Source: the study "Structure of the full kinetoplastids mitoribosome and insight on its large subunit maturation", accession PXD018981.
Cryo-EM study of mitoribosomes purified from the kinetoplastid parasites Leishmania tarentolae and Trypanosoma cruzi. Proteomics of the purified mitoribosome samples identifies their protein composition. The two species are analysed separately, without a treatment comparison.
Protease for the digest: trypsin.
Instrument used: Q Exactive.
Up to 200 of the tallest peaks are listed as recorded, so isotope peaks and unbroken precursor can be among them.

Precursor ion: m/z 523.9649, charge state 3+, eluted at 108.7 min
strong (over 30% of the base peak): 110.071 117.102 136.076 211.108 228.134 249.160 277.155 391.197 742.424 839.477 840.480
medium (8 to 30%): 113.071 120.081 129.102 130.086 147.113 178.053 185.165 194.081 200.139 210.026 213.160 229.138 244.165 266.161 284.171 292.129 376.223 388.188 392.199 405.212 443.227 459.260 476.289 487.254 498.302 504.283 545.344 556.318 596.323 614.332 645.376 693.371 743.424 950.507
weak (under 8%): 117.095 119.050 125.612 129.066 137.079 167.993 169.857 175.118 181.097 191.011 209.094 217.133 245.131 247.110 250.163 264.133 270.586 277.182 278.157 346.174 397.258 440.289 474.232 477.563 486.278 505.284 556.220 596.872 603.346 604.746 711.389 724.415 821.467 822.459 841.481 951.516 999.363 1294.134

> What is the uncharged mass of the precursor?
In daltons, 1568.873, from (m/z − 1.00728) × 3.

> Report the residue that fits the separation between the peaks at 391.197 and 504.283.
The difference is 113.086, which corresponds to leucine or isoleucine (L/I), residue mass 113.084.

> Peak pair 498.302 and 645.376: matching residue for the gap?
Taking the difference yields 147.074, in agreement with phenylalanine (F), residue mass 147.068.

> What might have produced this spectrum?
VQYLVQPPFTLHK (0.99)

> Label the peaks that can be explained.
- 147.11: y1
- 284.17: y2
- 397.26: y3
- 498.30: y4
- 645.38: y5
- 742.42: y6
- 839.48: y7
- 228.13: b2
- 391.20: b3
- 504.28: b4
- 603.35: b5
- 129.10: y1-H2O
- 130.09: y1-NH3
- 266.16: y2-H2O
- 724.42: y6-H2O
- 821.47: y7-H2O
- 822.46: y7-NH3
- 950.51: y8-NH3
- 211.11: b2-NH3
- 487.25: b4-NH3
- 200.14: a2
- 476.29: a4
- 185.17: int(LV-CO)
- 213.16: int(LV)
- 249.16: int(YL-CO)
- 264.13: int(QY-CO)
- 277.16: int(YL)
- 292.13: int(QY)
- 346.17: int(PFT)
- 376.22: int(YLV)
- 405.21: int(QYL)
- 443.23: int(PPFT)
- 459.26: int(PFTL)
- 693.37: int(PPFTLH)
- 110.07: imm H
- 120.08: imm F
- 136.08: imm Y
- 137.08: imm Y M+1
- 229.14: b2 M+1
- 250.16: int(YL-CO) M+1
- 278.16: int(YL) M+1
- 392.20: b3 M+1
- 505.28: b4 M+1
- 743.42: y6 M+1
- 840.48: y7 M+1
- 841.48: y7 M+2
- 951.52: y8-NH3 M+1

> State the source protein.
Uncharacterized protein (LtaPh_1911500, A0A640KEZ5, Leishmania tarentolae), residues 52 to 64.

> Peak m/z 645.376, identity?
m/z 645.376 represents y5, namely the last 5 residues (FTLHK), charge 1+.

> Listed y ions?
y1, y2, y3, y4, y5, y6 and y7.